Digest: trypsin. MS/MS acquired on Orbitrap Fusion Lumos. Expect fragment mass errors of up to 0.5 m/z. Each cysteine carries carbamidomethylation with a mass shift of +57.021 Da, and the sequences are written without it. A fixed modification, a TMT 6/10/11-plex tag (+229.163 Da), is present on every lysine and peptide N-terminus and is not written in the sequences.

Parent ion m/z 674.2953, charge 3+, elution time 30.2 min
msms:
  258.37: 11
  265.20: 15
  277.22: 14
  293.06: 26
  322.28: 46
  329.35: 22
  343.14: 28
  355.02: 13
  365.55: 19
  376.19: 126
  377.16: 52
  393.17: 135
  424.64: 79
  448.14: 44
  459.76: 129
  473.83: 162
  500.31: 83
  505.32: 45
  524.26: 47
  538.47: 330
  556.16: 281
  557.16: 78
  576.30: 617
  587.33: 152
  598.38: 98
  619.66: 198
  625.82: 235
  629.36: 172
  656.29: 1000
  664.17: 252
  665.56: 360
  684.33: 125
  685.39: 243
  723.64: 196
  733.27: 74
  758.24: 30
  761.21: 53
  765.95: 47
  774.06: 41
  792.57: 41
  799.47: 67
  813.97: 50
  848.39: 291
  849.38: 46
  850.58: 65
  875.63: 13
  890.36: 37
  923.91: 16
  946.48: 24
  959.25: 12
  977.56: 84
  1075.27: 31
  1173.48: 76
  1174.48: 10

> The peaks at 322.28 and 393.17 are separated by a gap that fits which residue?
A residue mass of 71.04, that of alanine (A), matches the observed gap of 70.89.

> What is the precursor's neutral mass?
Neutral mass: 2019.864 Da; formula: (m/z − 1.00728) × 3.

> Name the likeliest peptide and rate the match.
{"FAQPGS(+79.97)FEYEYAM(+15.99)R": 0.99}

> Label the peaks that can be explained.
322.28 = y2, 343.14 = y5++, 376.19 = y3-NH3, 393.17 = y3, 424.64 = y6++, 448.14 = b2, 473.83 = b7-H3PO4++, 538.47 = b8-H3PO4++, 556.16 = y4, 557.16 = y4 13C, 576.30 = b3, 587.33 = b8++, 619.66 = b9-H3PO4++, 625.82 = y10-H3PO4++, 656.29 = b4-NH3, 684.33 = b10-H3PO4++, 685.39 = y5, 723.64 = y11++, 733.27 = b10++, 765.95 = b11-H3PO4++, 774.06 = y13-H3PO4++, 799.47 = b6-H3PO4, 813.97 = y13-H2O++, 848.39 = y6, 849.38 = y6 13C, 850.58 = b12++, 946.48 = b7-H3PO4, 977.56 = y7, 1173.48 = b8, 1174.48 = b8 13C

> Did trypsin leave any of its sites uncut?
No missed cleavages.

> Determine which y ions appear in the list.
y2, y3, y4, y5, y6, y7 and y11.

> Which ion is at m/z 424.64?
The m/z 424.64 peak is y6++, meaning the last 6 residues (YEYAMR), charge 2+.

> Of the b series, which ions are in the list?
b2, b3, b8, b10 and b12.